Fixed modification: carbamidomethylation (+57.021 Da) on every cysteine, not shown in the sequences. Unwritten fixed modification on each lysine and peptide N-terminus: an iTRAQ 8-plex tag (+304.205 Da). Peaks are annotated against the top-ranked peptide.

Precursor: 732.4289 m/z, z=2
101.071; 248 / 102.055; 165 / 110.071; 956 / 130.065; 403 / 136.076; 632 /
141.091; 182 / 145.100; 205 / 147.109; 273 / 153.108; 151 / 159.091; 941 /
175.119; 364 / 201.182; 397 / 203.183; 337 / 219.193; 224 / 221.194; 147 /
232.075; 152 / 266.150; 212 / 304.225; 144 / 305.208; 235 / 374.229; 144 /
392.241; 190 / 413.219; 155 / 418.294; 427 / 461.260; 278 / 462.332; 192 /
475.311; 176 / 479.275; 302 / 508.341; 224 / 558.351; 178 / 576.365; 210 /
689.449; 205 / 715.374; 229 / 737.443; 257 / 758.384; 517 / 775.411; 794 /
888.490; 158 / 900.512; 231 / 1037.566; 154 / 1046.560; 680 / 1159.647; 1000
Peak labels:
  175.119 y1+ +R
  775.411 y7+
  888.490 y8+ +L
  1046.560 y10+ +GT
  418.294 b1+ +L
  576.365 b3+ +GT
  689.449 b4+ +L
  758.384 y7-NH3+
  558.351 b3-H2O+
  266.150 int. PPA
  413.219 int. PPAF
Candidate: LGTLPPAFSTR (secure, 99%)
Elemental formula: C60[13C]7H110N17[15N]O18 | Mass error: -1.2 ppm | Bond coverage: 4 of 10 | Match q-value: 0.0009

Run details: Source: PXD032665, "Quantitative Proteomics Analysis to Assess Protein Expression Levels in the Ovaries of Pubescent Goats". In terms of species, the sample is from Capra hircus. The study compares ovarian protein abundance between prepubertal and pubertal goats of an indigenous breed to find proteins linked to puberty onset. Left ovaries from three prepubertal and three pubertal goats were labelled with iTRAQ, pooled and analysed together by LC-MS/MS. Sample details: strain: Anhui white goat; material: ovary; itraq mix: prepubertal and pubertal ovaries. Protease: trypsin. The instrument used was Q Exactive HF.